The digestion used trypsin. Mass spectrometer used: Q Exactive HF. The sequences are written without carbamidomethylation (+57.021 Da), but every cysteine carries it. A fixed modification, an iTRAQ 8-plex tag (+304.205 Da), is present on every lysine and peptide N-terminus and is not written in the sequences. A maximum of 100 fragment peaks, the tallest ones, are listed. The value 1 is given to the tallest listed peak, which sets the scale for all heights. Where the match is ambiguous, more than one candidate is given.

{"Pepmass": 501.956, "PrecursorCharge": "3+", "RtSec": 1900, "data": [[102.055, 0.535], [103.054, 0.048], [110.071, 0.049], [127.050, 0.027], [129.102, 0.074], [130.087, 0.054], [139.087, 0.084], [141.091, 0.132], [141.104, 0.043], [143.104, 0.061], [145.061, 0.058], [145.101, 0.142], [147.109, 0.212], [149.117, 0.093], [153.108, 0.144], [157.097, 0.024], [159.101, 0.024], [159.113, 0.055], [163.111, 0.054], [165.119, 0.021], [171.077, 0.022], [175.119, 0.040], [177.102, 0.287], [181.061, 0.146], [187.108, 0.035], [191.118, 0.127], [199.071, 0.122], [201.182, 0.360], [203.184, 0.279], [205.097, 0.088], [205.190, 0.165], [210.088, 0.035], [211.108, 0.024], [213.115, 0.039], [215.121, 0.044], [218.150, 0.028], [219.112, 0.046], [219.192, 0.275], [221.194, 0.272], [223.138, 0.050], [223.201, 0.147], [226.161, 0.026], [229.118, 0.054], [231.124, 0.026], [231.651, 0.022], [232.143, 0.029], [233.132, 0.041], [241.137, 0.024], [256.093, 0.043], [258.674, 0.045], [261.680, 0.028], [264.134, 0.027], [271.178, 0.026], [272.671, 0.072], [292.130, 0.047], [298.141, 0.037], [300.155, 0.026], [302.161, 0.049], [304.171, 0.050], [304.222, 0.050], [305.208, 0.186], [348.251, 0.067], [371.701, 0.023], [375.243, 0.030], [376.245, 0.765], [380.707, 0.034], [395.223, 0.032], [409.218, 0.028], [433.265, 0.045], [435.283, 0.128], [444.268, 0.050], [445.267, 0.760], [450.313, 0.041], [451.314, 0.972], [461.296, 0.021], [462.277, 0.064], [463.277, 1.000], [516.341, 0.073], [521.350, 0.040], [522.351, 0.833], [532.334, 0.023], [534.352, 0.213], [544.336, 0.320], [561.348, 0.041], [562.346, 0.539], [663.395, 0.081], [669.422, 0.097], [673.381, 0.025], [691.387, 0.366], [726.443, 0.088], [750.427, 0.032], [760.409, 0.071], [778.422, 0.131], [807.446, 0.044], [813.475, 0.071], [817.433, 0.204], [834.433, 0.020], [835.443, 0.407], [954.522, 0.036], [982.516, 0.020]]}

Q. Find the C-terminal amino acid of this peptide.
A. It is lysine (K).

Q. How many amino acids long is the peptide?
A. It contains 9 residues.

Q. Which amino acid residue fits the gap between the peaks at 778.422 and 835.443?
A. Measured gap 57.021 versus residue mass 57.021: a match to glycine (G).

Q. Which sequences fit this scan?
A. ASVESGFAK, 0.99

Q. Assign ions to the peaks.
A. [(102.055, "E immonium"), (127.050, "int(SG-H2O)"), (145.061, "int(SG)"), (159.113, "int(SV-CO)"), (177.102, "int(GF-CO)"), (187.108, "int(SV)"), (191.118, "int(FA-CO)"), (205.097, "int(GF)"), (211.108, "int(VE-H2O)"), (219.112, "int(FA)"), (226.161, "y1++"), (229.118, "int(VE)"), (261.680, "y2++"), (305.208, "cleaved tag"), (348.251, "a1"), (376.245, "b1"), (435.283, "a2"), (445.267, "b2-H2O"), (451.314, "y1"), (463.277, "b2"), (522.351, "y2"), (534.352, "a3"), (544.336, "b3-H2O"), (562.346, "b3"), (663.395, "a4"), (669.422, "y3"), (673.381, "b4-H2O"), (691.387, "b4"), (726.443, "y4"), (750.427, "a5"), (760.409, "b5-H2O"), (778.422, "b5"), (807.446, "a6"), (813.475, "y5"), (817.433, "b6-H2O"), (835.443, "b6"), (982.516, "b7")]

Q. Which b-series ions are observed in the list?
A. b1, b2, b3, b4, b5, b6 and b7.

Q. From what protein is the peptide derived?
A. Ferroptosis suppressor protein 1 (A0A8C2XX79), residues 55 to 63; number of other genes with the same peptide: 2.

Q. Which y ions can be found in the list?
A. y1, y2, y3, y4 and y5.

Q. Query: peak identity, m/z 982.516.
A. The signal at m/z 982.516 is annotated b7: the first 7 residues (ASVESGF), charge 1+.